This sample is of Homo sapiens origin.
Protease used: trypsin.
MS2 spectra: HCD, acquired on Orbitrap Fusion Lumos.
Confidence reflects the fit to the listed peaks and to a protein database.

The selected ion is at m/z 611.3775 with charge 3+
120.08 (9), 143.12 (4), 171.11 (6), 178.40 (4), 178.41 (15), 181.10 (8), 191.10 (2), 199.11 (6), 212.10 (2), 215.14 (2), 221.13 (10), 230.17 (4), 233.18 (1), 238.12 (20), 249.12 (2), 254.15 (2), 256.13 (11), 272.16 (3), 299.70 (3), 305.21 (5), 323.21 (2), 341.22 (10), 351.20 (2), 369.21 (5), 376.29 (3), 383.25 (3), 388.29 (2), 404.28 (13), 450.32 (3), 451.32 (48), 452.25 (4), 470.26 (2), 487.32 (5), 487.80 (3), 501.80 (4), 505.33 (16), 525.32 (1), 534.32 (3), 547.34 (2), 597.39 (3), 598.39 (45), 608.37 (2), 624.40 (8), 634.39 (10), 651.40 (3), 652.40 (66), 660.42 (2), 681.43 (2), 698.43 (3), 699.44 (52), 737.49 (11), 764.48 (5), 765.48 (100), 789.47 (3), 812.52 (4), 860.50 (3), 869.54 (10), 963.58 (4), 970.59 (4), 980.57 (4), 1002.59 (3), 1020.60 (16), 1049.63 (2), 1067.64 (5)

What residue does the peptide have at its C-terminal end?
K (lysine).

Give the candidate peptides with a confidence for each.
[TMTpro]-VTFLPTGITFK[TMTpro]
How sure: secure, 99%
Alternatives: none in contention

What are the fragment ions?
* 120.08 = imm F
* 143.12 = internal GI-CO
* 171.11 = internal GI
* 181.10 = internal PT-H2O
* 199.11 = internal PT
* 215.14 = internal IT
* 221.13 = internal TF-CO
* 238.12 = internal PTG-H2O
* 249.12 = internal TF
* 254.15 = internal TGI-H2O
* 256.13 = internal PTG
* 272.16 = internal TGI
* 299.70 = y2++
* 305.21 = tag ion
* 341.22 = y3-H2O++
* 369.21 = internal LPTG
* 376.29 = a1
* 404.28 = b1
* 451.32 = y1
* 470.26 = internal PTGIT
* 487.32 = b2-H2O
* 505.33 = b2
* 525.32 = y7-H2O++
* 534.32 = y7++
* 598.39 = y2
* 624.40 = a3
* 634.39 = b3-H2O
* 652.40 = b3
* 681.43 = y3-H2O
* 699.44 = y3
* 737.49 = a4
* 765.48 = b4
* 812.52 = y4
* 869.54 = y5
* 963.58 = b6
* 970.59 = y6
* 1002.59 = b7-H2O
* 1020.60 = b7
* 1049.63 = y7-H2O
* 1067.64 = y7

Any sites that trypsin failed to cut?
None were missed.

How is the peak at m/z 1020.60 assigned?
Identity of m/z 1020.60: b7 - the first 7 residues (VTFLPTG), charge 1+.

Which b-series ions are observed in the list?
b1, b2, b3, b4, b6 and b7.